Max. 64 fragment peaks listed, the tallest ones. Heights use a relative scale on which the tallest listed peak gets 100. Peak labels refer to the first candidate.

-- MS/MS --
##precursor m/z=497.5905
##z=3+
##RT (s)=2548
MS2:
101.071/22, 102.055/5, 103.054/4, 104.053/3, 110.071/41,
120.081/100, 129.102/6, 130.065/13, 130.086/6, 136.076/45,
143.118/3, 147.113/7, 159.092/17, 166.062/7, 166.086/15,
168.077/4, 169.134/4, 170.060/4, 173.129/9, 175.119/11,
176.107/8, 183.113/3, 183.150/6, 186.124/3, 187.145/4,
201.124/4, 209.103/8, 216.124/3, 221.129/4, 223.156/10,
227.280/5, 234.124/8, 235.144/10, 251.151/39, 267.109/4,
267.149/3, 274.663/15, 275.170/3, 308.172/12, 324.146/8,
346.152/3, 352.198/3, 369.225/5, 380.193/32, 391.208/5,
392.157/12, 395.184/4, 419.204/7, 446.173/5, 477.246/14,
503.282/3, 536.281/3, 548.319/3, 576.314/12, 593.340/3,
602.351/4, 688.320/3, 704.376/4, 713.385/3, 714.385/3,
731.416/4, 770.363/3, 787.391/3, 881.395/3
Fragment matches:
m/z 166.086: y1 +F
m/z 688.320: y5
m/z 787.391: y6 +V
m/z 251.151: b2 +LH
m/z 380.193: b3 +E
m/z 477.246: b4 +P
m/z 576.314: b5 +V
m/z 704.376: b6 +Q
m/z 770.363: y6-17
m/z 223.156: a2
m/z 352.198: a3
m/z 548.319: a5
m/z 209.103: internal-AH
m/z 267.109: internal-HE
m/z 308.172: internal-VAH
m/z 324.146: internal-HW
m/z 395.184: internal-AHW
m/z 101.071: imm. Q
m/z 102.055: imm. E
m/z 110.071: imm. H
m/z 120.081: imm. F
m/z 159.092: imm. W
Top hit: LHEPVQVAHWQF 0.99
Chemical formula: C71H99N19O17
Calculated mass: 1489.7466 Da
Error: +2.0 ppm
Bond coverage: 7 of 11
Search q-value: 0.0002
Peptide ends: one end was not made by the enzyme
Order not shown by the fragments: L1-H2, A8-Q11

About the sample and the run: The proteins were cleaved with trypsin. The data were collected using HCD fragmentation.